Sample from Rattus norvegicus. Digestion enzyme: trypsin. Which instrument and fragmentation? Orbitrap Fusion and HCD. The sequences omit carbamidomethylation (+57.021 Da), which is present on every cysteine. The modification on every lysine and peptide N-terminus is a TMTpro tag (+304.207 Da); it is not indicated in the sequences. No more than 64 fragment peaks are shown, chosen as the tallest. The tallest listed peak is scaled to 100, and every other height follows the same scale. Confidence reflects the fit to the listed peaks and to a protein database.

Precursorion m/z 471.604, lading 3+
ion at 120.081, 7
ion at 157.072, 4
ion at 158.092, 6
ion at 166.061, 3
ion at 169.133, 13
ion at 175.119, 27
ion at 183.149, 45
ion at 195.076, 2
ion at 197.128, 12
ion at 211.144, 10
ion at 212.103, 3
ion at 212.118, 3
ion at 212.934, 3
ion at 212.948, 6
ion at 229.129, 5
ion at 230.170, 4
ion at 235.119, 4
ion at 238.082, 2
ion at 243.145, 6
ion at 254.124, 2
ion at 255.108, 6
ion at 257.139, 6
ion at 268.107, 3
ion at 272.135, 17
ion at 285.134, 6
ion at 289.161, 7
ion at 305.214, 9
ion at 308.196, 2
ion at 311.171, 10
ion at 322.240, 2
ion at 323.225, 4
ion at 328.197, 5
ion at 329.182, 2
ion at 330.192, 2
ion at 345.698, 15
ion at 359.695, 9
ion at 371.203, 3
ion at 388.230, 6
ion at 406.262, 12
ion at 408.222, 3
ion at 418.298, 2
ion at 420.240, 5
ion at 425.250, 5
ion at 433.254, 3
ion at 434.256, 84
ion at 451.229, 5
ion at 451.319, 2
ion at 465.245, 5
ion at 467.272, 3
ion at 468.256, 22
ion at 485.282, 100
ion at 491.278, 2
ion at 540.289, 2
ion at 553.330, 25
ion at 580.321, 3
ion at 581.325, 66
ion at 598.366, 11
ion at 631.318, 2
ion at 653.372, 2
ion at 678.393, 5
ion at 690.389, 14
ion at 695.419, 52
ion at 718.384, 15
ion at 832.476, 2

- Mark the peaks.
  175.12 is y1 +R | 289.16 is y2 +N | 388.23 is y3 +V | 485.28 is y4 +P | 243.15 is y4++ | 598.37 is y5 +L | 695.42 is y6 +P | 832.48 is y7 +H | 434.26 is b1 +E | 581.33 is b2 +F | 718.38 is b3 +H | 359.70 is b3++ | 408.22 is b4++ +P | 158.09 is y1-NH3 | 272.14 is y2-NH3 | 371.20 is y3-NH3 | 467.27 is y4-H2O | 468.26 is y4-NH3 | 678.39 is y6-NH3 | 406.26 is a1 | 553.33 is a2 | 690.39 is a3 | 169.13 is int PV-CO | 183.15 is int PL-CO | 197.13 is int PV | 211.14 is int PL | 235.12 is int HP | 257.14 is int FH-CO | 285.13 is int FH | 308.20 is int PLP | 311.17 is int PVN | 120.08 is Imm-F | 305.21 is intact tag

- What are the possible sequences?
  #1 EFHPLPVNR, probability 99%

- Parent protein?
  FGGY carbohydrate kinase domain-containing protein (Fggy, F1LSP9), residues 126 to 134.

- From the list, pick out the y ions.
  y1, y2, y3, y4, y5, y6 and y7.

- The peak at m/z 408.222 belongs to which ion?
  You are looking at b4++ at m/z 408.222, which corresponds to the first 4 residues (EFHP), charge 2+.